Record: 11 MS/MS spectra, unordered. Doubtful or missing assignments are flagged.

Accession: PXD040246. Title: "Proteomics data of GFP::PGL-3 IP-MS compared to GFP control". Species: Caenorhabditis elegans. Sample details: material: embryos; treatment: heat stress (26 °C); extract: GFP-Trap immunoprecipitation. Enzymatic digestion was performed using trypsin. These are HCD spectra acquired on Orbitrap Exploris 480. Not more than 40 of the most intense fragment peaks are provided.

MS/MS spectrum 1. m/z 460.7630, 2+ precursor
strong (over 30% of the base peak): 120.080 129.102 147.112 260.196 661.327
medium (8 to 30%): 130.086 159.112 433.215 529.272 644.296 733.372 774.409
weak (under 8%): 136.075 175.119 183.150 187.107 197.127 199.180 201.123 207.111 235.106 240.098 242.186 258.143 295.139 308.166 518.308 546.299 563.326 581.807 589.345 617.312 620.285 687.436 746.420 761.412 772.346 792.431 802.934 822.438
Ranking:
  RFELDLK (65%)
Peak labels: 120.080 [imm. F], 129.102 [y1-18], 130.086 [y1-17], 147.112 [y1], 242.186 [y2-18], 260.196 [y2], 433.215 [b3], 518.308 [a4], 529.272 [b4-17], 546.299 [b4], 644.296 [b5-17], 661.327 [b5], 746.420 [a6], 774.409 [b6]

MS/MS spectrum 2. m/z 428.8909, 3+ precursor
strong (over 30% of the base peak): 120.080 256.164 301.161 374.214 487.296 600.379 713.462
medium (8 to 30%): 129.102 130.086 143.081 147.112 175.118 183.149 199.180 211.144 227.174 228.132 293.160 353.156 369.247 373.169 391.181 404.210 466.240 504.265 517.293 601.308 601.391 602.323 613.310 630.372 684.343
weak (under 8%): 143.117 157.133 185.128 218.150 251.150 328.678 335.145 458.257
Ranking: unidentified

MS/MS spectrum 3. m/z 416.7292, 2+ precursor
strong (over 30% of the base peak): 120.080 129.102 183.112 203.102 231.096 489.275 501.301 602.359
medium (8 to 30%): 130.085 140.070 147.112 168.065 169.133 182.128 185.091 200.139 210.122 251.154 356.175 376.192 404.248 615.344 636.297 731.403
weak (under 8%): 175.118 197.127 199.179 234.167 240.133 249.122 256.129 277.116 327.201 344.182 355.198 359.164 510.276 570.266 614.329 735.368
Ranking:
  TEIINSR (90%)
Elemental formula: C34H61N11O13; Monoisotopic mass: 831.4450 Da; Explained intensity: 45%; Residues the ladder does not order: N5-S6
Peak labels: 175.118 [y1], 203.102 [a2], 231.096 [b2], 344.182 [b3], 359.164 [y3-17], 376.192 [y3], 489.275 [y4], 602.359 [y5], 731.403 [y6]

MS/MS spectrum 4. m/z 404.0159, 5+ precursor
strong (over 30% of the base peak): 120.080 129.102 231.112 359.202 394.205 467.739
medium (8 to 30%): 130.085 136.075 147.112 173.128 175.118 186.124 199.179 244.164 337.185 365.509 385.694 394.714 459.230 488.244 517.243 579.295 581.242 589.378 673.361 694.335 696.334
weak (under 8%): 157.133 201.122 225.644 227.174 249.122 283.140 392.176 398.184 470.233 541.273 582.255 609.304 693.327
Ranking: no reliable match

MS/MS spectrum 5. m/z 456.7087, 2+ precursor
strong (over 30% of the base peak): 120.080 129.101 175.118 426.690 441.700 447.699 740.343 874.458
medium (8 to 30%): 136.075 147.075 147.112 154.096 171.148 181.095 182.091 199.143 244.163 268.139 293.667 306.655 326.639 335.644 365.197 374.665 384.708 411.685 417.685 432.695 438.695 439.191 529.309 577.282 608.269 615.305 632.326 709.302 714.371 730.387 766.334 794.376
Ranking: no reliable match

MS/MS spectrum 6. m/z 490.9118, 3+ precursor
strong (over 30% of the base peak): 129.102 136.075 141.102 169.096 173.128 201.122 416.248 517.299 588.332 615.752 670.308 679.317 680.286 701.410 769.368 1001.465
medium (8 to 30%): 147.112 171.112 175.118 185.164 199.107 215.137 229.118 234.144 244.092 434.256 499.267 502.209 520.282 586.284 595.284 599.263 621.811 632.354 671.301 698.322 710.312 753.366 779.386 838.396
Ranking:
  IDAGLYKDYQER (99%)
Elemental formula: C65H99N17O22; Monoisotopic mass: 1469.7151 Da; Explained intensity: 31%; Residues the ladder does not order: G4-L5, Y9-E11
Peak labels: 136.075 [imm. Y], 175.118 [y1], 201.122 [a2], 229.118 [b2], 244.092 [int DAG], 586.284 [y9^2], 595.284 [y4], 621.811 [y10^2], 670.308 [y11-18^2], 679.317 [y11^2], 710.312 [y5], 838.396 [y6], 1001.465 [y7]

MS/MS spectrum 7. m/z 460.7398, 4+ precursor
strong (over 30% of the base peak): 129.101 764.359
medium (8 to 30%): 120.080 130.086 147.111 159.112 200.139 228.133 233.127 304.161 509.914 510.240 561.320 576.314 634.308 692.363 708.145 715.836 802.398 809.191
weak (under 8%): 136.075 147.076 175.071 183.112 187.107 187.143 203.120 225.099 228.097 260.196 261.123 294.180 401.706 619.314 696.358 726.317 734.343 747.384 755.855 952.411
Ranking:
  IAKPYVDNHPEPGQFK (90%)
Elemental formula: C85H126N22O24; Monoisotopic mass: 1838.9315 Da; Explained intensity: 56%; Residues the ladder does not order: I1-K3, V6-H9, P10-E11, P12-Q14
Peak labels: 120.080 [imm. F], 129.101 [y1-18], 130.086 [y1-17], 136.075 [imm. Y], 147.111 [y1], 294.180 [y2], 401.706 [y7^2], 509.914 [y13^3], 576.314 [y5], 634.308 [y11^2], 715.836 [y12^2], 726.317 [int PYVDNH], 755.855 [y13-17^2], 764.359 [y13^2], 802.398 [y7]

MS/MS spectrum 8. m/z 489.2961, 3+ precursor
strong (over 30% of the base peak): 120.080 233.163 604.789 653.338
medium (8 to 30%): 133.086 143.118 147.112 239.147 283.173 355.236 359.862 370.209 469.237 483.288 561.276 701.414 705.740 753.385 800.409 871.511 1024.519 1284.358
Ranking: not identified

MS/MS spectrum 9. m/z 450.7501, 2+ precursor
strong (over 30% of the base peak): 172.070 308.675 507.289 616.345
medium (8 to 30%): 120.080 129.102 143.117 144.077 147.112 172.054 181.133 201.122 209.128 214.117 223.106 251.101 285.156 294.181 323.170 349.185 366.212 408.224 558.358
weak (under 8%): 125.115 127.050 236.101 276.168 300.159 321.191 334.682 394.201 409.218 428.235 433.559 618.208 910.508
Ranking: unassigned

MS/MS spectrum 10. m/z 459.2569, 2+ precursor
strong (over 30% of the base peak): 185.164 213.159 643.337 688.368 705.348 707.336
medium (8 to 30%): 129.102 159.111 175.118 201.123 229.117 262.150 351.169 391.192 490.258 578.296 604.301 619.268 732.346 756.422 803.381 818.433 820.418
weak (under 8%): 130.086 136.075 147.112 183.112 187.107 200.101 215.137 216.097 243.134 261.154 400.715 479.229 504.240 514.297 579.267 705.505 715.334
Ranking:
  VLTNVESR (99%)
Elemental formula: C38H68N12O14; Monoisotopic mass: 916.4978 Da; Explained intensity: 51%; Residues the ladder does not order: none
Peak labels: 175.118 [y1], 185.164 [a2], 201.123 [int VE-28], 213.159 [b2], 215.137 [int LT], 216.097 [int TN], 229.117 [int VE], 262.150 [y2], 391.192 [y3], 400.715 [y7-18^2], 490.258 [y4], 604.301 [y5], 705.348 [y6], 818.433 [y7]

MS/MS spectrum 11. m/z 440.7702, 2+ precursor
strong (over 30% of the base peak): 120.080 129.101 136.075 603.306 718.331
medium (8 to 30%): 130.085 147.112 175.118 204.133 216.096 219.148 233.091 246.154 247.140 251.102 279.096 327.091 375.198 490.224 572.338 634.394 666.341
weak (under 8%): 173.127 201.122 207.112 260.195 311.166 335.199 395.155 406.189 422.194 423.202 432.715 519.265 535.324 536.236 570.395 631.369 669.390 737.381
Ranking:
  FVVLM(ox)KK (45%)
Peak labels: 120.080 [imm. F], 129.101 [y1-18], 130.085 [y1-17], 147.112 [y1], 219.148 [a2], 247.140 [b2], 535.324 [y4], 570.395 [y5-64], 634.394 [y5]